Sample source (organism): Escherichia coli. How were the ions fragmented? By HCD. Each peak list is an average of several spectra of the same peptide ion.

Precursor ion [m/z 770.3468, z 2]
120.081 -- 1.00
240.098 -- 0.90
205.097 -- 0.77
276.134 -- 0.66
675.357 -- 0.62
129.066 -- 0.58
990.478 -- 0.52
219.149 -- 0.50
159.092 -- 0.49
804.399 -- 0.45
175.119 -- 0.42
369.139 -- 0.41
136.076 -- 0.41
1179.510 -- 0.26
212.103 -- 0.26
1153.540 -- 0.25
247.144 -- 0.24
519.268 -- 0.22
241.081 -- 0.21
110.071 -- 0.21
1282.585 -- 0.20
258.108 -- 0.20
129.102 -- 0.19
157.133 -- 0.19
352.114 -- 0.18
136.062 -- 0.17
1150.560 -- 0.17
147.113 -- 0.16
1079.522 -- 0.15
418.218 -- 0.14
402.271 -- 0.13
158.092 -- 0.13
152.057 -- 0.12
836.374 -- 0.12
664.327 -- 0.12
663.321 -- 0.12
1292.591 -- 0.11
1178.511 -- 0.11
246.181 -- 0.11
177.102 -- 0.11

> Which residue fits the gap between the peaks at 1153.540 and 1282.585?
The gap comes to 129.045. The residue that fits is glutamate (E), residue mass 129.043.

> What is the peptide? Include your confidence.
EQEYWEGVTGWR (prob. 0.99)

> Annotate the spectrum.
  175.119 y1
  418.218 y3
  519.268 y4
  675.357 y6
  804.399 y7
  990.478 y8
  1153.540 y9
  1282.585 y10
  258.108 b2
  158.092 y1-NH3
  240.098 b2-H2O
  241.081 b2-NH3
  369.139 b3-H2O
  136.076 imm(Y)
  159.092 imm(W)

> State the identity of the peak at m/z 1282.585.
Peak at m/z 1282.585, assigned y10: the last 10 residues (EYWEGVTGWR), charge 1+.

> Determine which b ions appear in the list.
b2.

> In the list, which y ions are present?
y1, y3, y4, y6, y7, y8, y9 and y10.